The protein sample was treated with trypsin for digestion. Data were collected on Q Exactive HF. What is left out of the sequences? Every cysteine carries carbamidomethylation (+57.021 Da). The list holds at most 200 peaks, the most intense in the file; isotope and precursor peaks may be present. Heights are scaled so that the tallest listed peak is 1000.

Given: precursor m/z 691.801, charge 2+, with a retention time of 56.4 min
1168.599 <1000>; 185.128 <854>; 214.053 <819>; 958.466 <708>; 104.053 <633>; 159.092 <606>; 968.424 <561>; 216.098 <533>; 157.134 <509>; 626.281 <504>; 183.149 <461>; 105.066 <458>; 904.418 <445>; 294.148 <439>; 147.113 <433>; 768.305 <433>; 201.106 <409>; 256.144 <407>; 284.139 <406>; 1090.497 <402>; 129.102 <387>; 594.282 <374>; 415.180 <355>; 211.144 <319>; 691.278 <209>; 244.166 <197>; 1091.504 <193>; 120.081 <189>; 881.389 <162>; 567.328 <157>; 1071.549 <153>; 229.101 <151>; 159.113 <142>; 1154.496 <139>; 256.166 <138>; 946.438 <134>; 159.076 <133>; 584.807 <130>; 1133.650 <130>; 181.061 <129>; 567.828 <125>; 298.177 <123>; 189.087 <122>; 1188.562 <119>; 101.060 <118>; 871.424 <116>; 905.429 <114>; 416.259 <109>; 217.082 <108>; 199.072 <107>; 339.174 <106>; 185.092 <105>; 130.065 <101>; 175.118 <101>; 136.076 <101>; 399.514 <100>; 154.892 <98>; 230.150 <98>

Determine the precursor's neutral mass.
1381.587 Da, i.e. (m/z − 1.00728) × 2.

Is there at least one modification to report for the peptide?
Yes, the peptide bears oxidation on M10.

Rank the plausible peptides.
MPWSITEEDM[+15.9949]K, 99%

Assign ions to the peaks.
y1+ = 147.113 | y2+ = 294.148 | y6+ = 768.305 | y7+ = 881.389 | y8+ = 968.424 | y9+ = 1154.496 | y10++ = 626.281 | b2+ = 229.101 | b3+ = 415.180 | y1-H2O+ = 129.102 | y2-CH4SO+ = 230.150 | y9-CH4SO+ = 1090.497 | y10-CH4SO++ = 594.282 | a2+ = 201.106 | imm. M = 104.053 | imm. W = 159.092 | y9-CH4SO+ iso1 = 1091.504

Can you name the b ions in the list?
b2 and b3.

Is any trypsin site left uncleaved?
No site was missed.